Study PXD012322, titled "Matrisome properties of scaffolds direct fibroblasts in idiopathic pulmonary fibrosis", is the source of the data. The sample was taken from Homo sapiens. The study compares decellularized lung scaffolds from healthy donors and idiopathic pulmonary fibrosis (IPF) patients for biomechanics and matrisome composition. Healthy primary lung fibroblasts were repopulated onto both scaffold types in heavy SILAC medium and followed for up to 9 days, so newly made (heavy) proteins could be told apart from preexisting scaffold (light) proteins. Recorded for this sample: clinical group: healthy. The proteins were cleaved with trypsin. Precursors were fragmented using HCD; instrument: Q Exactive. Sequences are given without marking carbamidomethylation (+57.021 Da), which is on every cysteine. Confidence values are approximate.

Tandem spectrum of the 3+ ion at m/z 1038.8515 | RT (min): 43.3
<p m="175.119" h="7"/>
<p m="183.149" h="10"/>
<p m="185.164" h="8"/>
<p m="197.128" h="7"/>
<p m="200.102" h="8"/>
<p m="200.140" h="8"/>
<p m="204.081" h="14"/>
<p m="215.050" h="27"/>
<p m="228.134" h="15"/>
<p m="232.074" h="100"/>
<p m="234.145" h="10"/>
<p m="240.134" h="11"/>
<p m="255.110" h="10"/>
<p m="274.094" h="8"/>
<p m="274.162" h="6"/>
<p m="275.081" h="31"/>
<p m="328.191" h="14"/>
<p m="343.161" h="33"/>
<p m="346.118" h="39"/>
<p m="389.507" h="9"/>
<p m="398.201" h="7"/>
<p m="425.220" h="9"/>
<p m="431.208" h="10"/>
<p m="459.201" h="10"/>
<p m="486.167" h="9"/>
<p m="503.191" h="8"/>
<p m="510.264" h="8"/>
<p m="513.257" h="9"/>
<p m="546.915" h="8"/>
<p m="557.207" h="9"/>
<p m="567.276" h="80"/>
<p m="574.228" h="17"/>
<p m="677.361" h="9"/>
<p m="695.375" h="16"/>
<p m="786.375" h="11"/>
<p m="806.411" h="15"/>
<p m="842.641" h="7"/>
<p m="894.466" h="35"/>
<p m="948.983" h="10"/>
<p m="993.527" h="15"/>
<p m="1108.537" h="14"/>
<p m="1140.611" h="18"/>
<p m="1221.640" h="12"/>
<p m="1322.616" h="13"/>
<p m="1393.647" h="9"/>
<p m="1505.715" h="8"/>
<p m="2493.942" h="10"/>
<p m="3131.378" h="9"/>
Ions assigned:
234.145 y2
567.276 y5
695.375 y6
894.466 y8
993.527 y9
1140.611 y10
677.361 y12 2+
948.983 y17 2+
1108.537 y20 2+
1221.640 y22 2+
232.074 b2
346.118 b3
459.201 b4
574.228 b5
786.375 b7
806.411 y7-NH3
557.207 b5-NH3
204.081 a2
431.208 a4
200.102 int AQ
200.140 int NL-CO
228.134 int NL
275.081 int CN
343.161 int NLD
503.191 int CNLD
Sequence: ACNLDVILGFDGSRDQNVFVAQKGFESK
ID confidence: 99%
Mods: only the fixed ones
Backbone bonds with an ion: 15 of 27
Protein match: Collagen alpha-3(VI) chain (COL6A3, P12111)
Residues: 1834-1861
Order not fixed by the main ion series: A1-C2, G9-D11, G12-Q16, N17-V18, A21-Q22, G24-E26, S27-K28